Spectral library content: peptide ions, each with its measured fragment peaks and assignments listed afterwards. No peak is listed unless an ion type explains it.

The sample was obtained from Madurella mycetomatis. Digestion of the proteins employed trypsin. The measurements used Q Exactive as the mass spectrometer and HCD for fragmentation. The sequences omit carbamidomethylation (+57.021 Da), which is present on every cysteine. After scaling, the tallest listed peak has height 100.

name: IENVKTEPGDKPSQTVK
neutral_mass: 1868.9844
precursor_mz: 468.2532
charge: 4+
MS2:
147.113 | 36% (y1)
215.139 | 41% (a2)
228.170 | 12% (y2-H2O)
243.134 | 24% (b2)
246.181 | 11% (y2)
270.108 | 29% (int(PGD))
295.142 | 11% (int(PSQ-H2O))
313.149 | 19% (int(PSQ))
330.188 | 15% (y6++)
341.183 | 10% (int(DKP))
347.231 | 10% (y3)
357.176 | 11% (b3)
359.194 | 15% (int(KTE))
398.203 | 27% (int(PGDK))
414.196 | 22% (int(PSQT))
475.286 | 7% (y4)
495.256 | 23% (int(PGDKP))
513.266 | 16% (int(PSQTV))
528.787 | 27% (y10++)
562.319 | 27% (y5)
641.360 | 12% (y6-H2O)
659.372 | 100% (y6)
787.470 | 14% (y7)
959.514 | 9% (y9)
Confidence: high

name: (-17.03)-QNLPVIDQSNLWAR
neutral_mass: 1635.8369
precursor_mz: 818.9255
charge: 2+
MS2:
158.092 | 4% (y1-NH3)
159.091 | 10% (W immonium)
169.134 | 99% (int(PV-CO))
175.119 | 24% (y1)
197.129 | 36% (int(PV))
211.145 | 5% (int(LP))
244.093 | 6% (int(DQ))
246.156 | 16% (y2)
311.173 | 8% (a3)
339.165 | 25% (b3)
408.222 | 12% (a4)
415.211 | 9% (y3-NH3)
425.237 | 10% (int(PVID))
432.234 | 21% (y3)
436.220 | 24% (b4)
507.293 | 15% (a5)
535.284 | 9% (b5)
545.319 | 8% (y4)
659.362 | 11% (y5)
746.393 | 22% (y6)
857.424 | 21% (y7-NH3)
874.452 | 58% (y7)
972.444 | 8% (y8-NH3)
989.480 | 100% (y8)
1102.562 | 91% (y9)
1298.682 | 17% (y11)
Confidence: high